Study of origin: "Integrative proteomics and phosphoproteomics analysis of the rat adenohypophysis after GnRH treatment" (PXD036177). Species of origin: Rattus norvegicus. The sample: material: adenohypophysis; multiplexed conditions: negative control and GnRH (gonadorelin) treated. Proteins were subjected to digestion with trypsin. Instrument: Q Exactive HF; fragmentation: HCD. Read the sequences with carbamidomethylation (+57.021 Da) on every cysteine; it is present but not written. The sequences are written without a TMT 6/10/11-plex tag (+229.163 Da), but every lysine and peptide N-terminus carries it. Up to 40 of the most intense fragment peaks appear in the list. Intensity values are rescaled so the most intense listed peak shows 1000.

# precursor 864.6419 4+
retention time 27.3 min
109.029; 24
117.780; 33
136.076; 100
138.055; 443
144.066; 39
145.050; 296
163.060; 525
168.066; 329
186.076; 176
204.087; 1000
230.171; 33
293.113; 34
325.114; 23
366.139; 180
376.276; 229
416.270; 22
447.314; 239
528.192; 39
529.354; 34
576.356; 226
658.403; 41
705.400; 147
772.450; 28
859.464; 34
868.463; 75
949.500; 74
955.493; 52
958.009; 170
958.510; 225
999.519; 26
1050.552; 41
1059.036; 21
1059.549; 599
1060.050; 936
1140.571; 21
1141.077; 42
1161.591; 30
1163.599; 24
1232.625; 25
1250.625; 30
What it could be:
1. SVLEN[Glycan:HexNAc2Hex7]STSYEEAK: good
PTMs: an N-glycan of composition HexNAc2Hex7 on N5 | Monoisotopic mass: 3454.5273 Da | Precursor mass error: +3.2 ppm | Matched intensity: 81% | From protein: Acid ceramidase (Asah1, Q6P7S1)
Identified fragments:
y1+	376.276
y2+	447.314
y3+	576.356
y4+	705.400
y5+	868.463
y6+	955.493
b2+	416.270
b3+	529.354
b4+	658.403
b5+	772.450
b6+	859.464
oxonium HexNAc fragment	138.055
oxonium HexNAc fragment	144.066
oxonium HexNAc-2H2O	168.066
oxonium HexNAc-H2O	186.076
oxonium HexNAc	204.087
oxonium HexHexNAc	366.139
oxonium Hex2HexNAc	528.192
Y0++	958.009
Y1++	1059.549
internal YE	293.113
imm(Y)	136.076
cleaved tag	230.171
Y0++ M+1	958.510
Y1++ M+1	1060.050